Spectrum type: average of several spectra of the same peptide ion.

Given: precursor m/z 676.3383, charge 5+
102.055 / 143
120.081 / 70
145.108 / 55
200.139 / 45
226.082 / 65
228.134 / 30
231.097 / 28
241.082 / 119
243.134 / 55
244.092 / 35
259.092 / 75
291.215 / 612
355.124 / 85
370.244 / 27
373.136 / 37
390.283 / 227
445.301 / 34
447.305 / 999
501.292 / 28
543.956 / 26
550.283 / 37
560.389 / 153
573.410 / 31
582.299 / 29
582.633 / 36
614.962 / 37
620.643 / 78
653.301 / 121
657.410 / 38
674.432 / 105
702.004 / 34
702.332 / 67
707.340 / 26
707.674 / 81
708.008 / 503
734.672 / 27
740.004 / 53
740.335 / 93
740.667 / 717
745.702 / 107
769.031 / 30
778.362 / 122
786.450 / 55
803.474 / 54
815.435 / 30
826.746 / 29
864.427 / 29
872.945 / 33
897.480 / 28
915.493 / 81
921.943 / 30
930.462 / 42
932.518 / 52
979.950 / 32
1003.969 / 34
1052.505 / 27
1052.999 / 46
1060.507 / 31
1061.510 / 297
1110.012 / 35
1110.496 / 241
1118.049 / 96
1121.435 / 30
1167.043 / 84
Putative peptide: [+144.1021]-K[+144.1021]RPS[+79.9663]FDDRLEDDDFDLIEENLGVK[+144.1021] (confidence 0.99)
PTMs: an iTRAQ 4-plex tag on the N-terminus, an iTRAQ 4-plex tag on K1, phosphorylation on S4 and an iTRAQ 4-plex tag on K24
Elemental formula: C136[13C]9H230N36[15N]3O51P
Calculated mass: 3376.6554 Da
Bond coverage: 15 of 23
From protein: Transcription elongation factor SPT6 (Supt6h, Q62383)
Residues: 88-111
Organism: Mus musculus
Stretches of unproven order: K1-R2, P3-D6, D7-D11
Marked peaks: imm. E (102.055), imm. F (120.081), intact tag (145.108), internal NL-28 (200.139), internal EN-18 (226.082), internal NL (228.134), internal EE-28 (231.097), internal EE-18 (241.082), internal LE (243.134), internal EN (244.092), internal EE (259.092), y1 (291.215), internal EEN-18 (355.124), b4-98^2 (370.244), internal EEN (373.136), y2 (390.283), y3 (447.305), b6-98^2 (501.292), b6^2 (550.283), y4 (560.389), b2 (573.410), b12^3 (614.962), b13^3 (653.301), y5-17 (657.410), y5 (674.432), b14^3 (702.332), b15^3 (740.667), b16^3 (778.362), y6-17 (786.450), y6 (803.474), b11-98^2 (815.435), b11^2 (864.427), b12-98^2 (872.945), y7-17 (915.493), b12^2 (921.943), b13-98^2 (930.462), y7 (932.518), b15-98^2 (1061.510), b15^2 (1110.496), b16-98^2 (1118.049), b16^2 (1167.043)

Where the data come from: The sample was obtained from Mus musculus. Fragmentation mode: HCD.